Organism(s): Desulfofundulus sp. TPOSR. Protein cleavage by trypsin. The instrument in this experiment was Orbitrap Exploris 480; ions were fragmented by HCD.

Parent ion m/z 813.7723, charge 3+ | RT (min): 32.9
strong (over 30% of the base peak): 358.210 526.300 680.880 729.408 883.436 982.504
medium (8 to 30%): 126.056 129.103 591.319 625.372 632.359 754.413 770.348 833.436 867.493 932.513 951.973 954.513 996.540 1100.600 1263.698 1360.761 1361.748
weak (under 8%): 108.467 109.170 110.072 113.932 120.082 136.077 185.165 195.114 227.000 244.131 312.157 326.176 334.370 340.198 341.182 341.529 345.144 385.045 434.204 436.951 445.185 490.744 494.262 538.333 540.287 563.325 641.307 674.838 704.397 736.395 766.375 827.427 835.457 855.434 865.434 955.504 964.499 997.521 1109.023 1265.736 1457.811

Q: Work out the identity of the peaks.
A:
- 110.072: imm(H)
- 129.103: y1-H2O
- 136.077: imm(Y)
- 195.114: int. PP
- 244.131: y2-NH3
- 340.198: y3-H2O
- 341.182: y3-NH3
- 358.210: y3
- 445.185: b4
- 494.262: int. PPGLE
- 526.300: y5
- 540.287: b10^2+
- 591.319: int. PPPGLE
- 625.372: y6
- 632.359: y12^2+
- 641.307: b6
- 680.880: y13^2+
- 729.408: y14^2+
- 736.395: y7-H2O
- 754.413: y7
- 770.348: b7
- 855.434: a8
- 867.493: y8
- 883.436: b8
- 954.513: a9
- 964.499: b9-H2O
- 982.504: b9
- 996.540: y9
- 1263.698: y12
- 1360.761: y13
- 1457.811: y14

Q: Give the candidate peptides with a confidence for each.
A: GYSHPVEIVPPPGLEIEVPAPNK
Assignment confidence: 0.99

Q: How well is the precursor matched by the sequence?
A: Theory gives m/z 813.7688; the error is then +4.3 ppm.

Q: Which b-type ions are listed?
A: b4, b6, b7, b8, b9 and b10.

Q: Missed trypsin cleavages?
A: None were missed.